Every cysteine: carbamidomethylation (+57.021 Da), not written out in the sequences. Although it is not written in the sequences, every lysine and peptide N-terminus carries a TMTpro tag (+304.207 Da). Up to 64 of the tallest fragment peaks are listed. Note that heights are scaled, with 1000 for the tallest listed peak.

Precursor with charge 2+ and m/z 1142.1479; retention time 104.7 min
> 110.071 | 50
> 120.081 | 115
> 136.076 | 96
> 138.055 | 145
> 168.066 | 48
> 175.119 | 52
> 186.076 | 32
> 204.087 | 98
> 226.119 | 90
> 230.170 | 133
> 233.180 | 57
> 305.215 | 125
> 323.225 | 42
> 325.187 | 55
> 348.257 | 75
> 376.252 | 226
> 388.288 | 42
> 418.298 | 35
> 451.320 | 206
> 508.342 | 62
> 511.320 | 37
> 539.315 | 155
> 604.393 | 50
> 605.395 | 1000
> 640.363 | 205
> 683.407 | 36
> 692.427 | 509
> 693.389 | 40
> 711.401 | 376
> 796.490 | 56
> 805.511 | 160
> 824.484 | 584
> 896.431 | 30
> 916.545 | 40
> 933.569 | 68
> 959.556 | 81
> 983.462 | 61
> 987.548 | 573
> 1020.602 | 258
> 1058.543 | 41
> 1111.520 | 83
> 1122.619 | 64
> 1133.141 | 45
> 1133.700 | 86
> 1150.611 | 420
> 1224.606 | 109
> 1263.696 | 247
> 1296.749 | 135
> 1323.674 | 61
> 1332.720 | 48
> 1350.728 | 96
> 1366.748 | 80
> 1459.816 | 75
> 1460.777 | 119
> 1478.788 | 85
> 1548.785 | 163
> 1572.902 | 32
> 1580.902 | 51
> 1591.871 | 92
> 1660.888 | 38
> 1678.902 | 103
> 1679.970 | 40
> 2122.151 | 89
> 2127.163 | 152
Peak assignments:
451.32  y1
508.34  y2
605.40  y3
692.43  y4
805.51  y5
933.57  y6
1020.60  y7
1296.75  y9
1459.82  y10
1572.90  y11
376.25  b1
539.32  b2
640.36  b3
711.40  b4
824.48  b5
987.55  b6
1150.61  b7
1263.70  b8
1350.73  b9
1478.79  b10
1591.87  b11
1678.90  b12
916.55  y6-NH3
693.39  b4-H2O
1332.72  b9-H2O
1460.78  b10-H2O
1660.89  b12-H2O
348.26  a1
511.32  a2
683.41  a4
796.49  a5
959.56  a6
1122.62  a7
1133.14  precursor-H2O^2
136.08  immonium Y
305.22  intact tag
Likeliest peptide: AYTALYYLSQLSPGK
ID confidence: near certain
Alternative assignments: none
Modified residues: only the fixed ones
Formula: C95[13C]14H169N19[15N]4O29
Calculated monoisotopic mass: 2282.2808 Da
Error: +0.2 ppm
Share of listed intensity explained: 76%
Source protein: Crystallin zeta like 1 (Cryzl1, Q5XI39)
Protein's organism: Rattus norvegicus
Precursor neutral mass: 2282.281 Da
Residues whose order the peaks leave open: none

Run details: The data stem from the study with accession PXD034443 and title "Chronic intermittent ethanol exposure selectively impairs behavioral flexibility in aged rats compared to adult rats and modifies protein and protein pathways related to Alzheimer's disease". Organism: Rattus norvegicus. Recorded for this sample: material: hippocampus; time: young adult (8 weeks old at start); tmt mix: ethanol gavage and water gavage rats; fraction: 3. Cleaved with trypsin. Instrument: Q Exactive HF.